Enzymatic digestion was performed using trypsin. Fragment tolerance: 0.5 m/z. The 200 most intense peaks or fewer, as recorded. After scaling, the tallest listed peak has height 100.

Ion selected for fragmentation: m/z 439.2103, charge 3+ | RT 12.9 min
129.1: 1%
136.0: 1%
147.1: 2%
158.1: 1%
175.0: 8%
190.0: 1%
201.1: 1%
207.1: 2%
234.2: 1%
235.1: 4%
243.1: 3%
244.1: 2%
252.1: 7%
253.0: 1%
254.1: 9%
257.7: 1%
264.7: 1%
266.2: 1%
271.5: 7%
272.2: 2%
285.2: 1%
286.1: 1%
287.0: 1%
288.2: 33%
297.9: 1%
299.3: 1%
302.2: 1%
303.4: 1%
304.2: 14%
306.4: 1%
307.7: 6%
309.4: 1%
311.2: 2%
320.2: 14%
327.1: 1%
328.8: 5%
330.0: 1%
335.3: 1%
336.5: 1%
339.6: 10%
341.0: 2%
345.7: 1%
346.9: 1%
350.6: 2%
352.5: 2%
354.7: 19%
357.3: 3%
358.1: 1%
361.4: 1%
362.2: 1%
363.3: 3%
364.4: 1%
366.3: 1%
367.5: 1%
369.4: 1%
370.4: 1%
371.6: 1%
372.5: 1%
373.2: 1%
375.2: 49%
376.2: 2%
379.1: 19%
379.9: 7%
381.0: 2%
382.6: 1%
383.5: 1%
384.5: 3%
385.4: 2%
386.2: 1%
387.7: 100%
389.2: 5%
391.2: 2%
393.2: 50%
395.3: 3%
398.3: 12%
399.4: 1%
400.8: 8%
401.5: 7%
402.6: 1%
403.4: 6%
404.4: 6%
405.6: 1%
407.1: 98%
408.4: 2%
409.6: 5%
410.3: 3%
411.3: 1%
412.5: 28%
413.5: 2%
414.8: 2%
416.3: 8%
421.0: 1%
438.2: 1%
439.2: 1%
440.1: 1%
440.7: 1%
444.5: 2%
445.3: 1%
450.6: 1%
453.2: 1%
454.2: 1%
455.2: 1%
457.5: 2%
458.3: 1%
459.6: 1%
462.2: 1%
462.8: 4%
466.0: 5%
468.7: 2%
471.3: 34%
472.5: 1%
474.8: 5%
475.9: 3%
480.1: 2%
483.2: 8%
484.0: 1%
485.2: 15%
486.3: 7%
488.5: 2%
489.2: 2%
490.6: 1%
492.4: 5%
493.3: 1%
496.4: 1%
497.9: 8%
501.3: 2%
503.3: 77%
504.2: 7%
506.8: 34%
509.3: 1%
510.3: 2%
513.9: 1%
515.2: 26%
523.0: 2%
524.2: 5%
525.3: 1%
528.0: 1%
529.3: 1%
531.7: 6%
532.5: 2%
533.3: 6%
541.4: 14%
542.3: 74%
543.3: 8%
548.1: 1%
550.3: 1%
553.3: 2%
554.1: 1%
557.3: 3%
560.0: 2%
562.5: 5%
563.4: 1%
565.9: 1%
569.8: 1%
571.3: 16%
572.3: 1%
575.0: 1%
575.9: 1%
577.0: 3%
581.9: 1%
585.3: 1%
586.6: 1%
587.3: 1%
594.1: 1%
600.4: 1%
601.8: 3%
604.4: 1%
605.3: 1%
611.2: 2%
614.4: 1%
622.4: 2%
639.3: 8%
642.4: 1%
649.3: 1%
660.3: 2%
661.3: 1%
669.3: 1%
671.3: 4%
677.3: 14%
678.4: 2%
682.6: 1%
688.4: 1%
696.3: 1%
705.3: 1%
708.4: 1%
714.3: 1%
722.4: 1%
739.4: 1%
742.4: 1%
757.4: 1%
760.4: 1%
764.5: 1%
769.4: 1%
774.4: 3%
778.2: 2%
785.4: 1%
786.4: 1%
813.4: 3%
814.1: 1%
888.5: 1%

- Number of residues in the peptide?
  It contains 12 residues.

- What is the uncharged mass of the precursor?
  A neutral mass of 1314.609 Da follows from (m/z − 1.00728) × 3.

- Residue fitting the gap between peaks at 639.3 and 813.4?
  The distance between the peaks is 174.1, which fits the residue mass of cysteine (C) with propionamide, 174.0.

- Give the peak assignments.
    175.0 y1
  304.2 y2
  375.2 y3
  503.3 y4
  677.3 y5
  339.6 y5++
  774.4 y6
  387.7 y6++
  416.3 y7++
  254.1 b2
  485.2 b5
  542.3 b6
  639.3 b7
  320.2 b7++
  813.4 b8
  407.1 b8++
  471.3 b9++
  506.8 b10++
  410.3 b4-H2O
  398.3 b8-H2O++
  497.9 b10-H2O++
  571.3 b11++ or y11-H2O++
  376.2 y3 13C
  411.3 b4-H2O 13C
  504.2 y4 13C
  543.3 b6 13C
  678.4 y5 13C

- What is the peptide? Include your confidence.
  RPSSGGPC[Propionamide]QAER
Confidence: very likely, 90%

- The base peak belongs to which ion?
  m/z 387.7 = y6++; the last 6 residues (PCQAER), charge 2+.

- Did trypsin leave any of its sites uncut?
  Missed sites: 0.